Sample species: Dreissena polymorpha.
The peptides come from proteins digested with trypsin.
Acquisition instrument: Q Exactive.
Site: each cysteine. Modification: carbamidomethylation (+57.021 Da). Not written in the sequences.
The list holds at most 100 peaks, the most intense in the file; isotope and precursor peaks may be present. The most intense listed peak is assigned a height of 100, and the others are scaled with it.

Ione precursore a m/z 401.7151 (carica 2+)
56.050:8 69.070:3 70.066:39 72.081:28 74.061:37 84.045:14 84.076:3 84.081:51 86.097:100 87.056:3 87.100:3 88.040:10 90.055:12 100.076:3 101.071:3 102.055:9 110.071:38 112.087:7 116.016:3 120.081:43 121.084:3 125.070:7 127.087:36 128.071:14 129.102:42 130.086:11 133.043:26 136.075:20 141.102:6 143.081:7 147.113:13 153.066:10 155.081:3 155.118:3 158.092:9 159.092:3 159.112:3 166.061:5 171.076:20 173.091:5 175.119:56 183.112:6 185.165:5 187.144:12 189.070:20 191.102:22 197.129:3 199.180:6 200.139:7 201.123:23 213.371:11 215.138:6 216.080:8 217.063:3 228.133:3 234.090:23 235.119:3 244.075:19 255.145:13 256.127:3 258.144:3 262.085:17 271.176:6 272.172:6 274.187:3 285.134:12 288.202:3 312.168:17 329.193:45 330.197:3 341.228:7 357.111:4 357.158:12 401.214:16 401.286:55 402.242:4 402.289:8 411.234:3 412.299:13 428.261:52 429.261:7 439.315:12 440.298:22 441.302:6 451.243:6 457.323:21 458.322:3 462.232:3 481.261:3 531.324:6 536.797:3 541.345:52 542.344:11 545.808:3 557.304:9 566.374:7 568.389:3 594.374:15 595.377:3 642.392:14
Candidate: CTLVGPR
Confidence: 99%
Also possible: none found
Mods: only the fixed ones | Chemical formula: C33H59N11O10S | Intensity explained: 47% | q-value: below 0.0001 | Measured neutral mass: 801.416 Da | Order not fixed by the main ion series: none
Interpreted peaks: immonium L/I 86.097; y1 175.119; y4 428.261; y5 541.345; y3 329.193; immonium P 70.066; immonium T 74.061; int GP-CO 127.087; immonium V 72.081; a1 133.043; a2 234.090; b2-H2O 244.075; b2 262.085; y3-NH3 312.168; y6 642.392; y2-NH3 255.145; int TL-CO 187.144; b3-H2O 357.158; y5 M+1 542.344; y1-NH3 158.092; immonium R-NH3 112.087; y4 M+1 429.261; y2 272.172; y5²⁺ 271.176; int TL 215.138; int GP 155.081; immonium L/I M+1 87.100; y4-NH3 411.234; y3 M+1 330.197; int TL-H2O 197.129